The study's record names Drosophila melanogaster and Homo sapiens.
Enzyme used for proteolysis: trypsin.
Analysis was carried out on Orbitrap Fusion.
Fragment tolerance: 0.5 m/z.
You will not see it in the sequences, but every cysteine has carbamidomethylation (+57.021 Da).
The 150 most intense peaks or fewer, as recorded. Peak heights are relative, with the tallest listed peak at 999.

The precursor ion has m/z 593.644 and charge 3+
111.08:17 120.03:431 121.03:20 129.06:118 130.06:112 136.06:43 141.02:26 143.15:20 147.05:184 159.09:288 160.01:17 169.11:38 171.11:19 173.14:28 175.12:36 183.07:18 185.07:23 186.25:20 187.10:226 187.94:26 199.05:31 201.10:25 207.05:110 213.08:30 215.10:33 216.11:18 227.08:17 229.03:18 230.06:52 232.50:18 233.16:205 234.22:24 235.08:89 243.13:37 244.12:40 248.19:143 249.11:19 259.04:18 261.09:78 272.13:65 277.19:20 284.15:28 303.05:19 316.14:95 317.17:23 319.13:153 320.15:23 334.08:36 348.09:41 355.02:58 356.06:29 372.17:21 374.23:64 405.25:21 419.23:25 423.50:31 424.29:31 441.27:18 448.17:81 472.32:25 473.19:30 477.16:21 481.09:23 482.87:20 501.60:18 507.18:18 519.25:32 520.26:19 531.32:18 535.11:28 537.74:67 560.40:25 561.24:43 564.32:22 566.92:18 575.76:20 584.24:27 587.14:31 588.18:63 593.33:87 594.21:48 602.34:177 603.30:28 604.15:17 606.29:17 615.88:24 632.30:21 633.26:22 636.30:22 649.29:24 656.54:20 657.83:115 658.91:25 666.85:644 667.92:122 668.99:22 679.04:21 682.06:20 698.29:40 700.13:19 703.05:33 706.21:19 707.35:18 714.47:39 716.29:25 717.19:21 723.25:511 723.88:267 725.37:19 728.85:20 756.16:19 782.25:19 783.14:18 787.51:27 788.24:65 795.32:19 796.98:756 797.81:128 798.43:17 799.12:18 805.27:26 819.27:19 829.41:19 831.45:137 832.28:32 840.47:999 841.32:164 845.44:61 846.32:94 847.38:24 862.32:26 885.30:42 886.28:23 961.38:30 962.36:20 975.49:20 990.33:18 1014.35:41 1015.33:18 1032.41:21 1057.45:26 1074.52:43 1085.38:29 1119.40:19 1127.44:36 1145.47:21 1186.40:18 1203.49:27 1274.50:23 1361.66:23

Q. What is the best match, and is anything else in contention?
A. {"VSFIEELDRELEATK": "99%"}

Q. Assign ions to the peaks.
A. 147.05: y1; 248.19: y2; 319.13: y3; 448.17: y4; 561.24: y5; 846.32: y7; 961.38: y8; 1074.52: y9; 537.74: y9^2+; 1203.49: y10; 602.34: y10^2+; 666.85: y11^2+; 723.25: y12^2+; 796.98: y13^2+; 840.47: y14^2+; 187.10: b2; 334.08: b3; 129.06: y1-18; 230.06: y2-18; 831.45: y14-18^2+; 316.14: b3-18; 159.09: a2; 120.03: imm F; 847.38: y7 M+1; 962.36: y8 M+1

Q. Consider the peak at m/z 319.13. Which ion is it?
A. m/z 319.13 is assigned as y3, that is, the last 3 residues (ATK), charge 1+.